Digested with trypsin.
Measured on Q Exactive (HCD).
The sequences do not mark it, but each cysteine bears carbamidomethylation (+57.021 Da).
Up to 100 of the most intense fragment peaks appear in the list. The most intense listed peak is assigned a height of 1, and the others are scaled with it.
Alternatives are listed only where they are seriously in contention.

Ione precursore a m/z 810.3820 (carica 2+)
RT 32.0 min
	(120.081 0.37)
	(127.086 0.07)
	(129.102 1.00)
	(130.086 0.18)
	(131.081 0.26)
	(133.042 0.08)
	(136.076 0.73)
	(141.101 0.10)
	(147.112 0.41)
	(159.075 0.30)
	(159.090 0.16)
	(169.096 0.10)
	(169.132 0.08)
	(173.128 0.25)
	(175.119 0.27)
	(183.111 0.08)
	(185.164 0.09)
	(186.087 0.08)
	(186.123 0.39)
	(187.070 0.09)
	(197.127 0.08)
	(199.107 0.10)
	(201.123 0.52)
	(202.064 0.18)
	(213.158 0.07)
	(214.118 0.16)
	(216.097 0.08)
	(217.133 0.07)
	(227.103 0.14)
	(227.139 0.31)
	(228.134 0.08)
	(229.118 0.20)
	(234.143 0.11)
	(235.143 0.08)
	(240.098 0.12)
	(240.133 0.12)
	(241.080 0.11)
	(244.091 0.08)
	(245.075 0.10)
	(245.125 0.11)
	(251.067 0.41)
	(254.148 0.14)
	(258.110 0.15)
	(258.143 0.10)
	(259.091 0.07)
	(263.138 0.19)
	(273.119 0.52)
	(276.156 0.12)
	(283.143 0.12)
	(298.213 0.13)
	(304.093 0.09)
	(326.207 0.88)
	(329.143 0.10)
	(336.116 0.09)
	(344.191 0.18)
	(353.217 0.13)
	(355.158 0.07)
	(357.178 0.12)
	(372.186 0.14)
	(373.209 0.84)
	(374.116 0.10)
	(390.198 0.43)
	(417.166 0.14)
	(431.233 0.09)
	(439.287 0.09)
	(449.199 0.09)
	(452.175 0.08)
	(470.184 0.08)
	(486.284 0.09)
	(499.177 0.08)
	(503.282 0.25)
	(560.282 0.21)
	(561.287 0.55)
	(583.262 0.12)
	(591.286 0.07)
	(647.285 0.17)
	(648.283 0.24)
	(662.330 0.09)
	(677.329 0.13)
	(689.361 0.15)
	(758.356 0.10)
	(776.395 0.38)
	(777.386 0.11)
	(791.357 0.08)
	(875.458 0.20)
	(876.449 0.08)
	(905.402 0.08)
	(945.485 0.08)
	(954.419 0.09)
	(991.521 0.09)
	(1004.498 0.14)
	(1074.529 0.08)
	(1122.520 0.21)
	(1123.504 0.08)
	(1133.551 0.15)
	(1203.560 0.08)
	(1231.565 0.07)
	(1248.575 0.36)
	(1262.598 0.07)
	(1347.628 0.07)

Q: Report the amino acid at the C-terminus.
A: K = lysine.

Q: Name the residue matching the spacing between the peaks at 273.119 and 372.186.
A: Here the gap is 99.067, a match for valine (V) with its residue mass of 99.068.

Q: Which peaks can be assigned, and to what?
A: 129.102 [y1-H2O], 273.119 [b3], 390.198 [y3], 147.112 [y1], 776.395 [y6], 1248.575 [y10], 159.075 [b2], 131.081 [a2], 503.282 [y4], 875.458 [y7], 344.191 [a4], 130.086 [y1-NH3], 159.090 [immonium W], 1133.551 [y9], 689.361 [y5], 372.186 [b4], 1004.498 [y8], 357.178 [int INE], 276.156 [y2], 245.125 [a3], 258.143 [y2-H2O], 758.356 [y13-NH3 2+], 374.116 [int DEE], 329.143 [int NVD], 470.184 [b5-NH3], 355.158 [b4-NH3], 1347.628 [y11]

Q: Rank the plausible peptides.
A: SANVDEEVSWINEK
How sure: 99%
Runners-up: none in contention

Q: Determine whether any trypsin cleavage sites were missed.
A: The peptide contains none.

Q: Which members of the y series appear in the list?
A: y1, y2, y3, y4, y5, y6, y7, y8, y9, y10 and y11.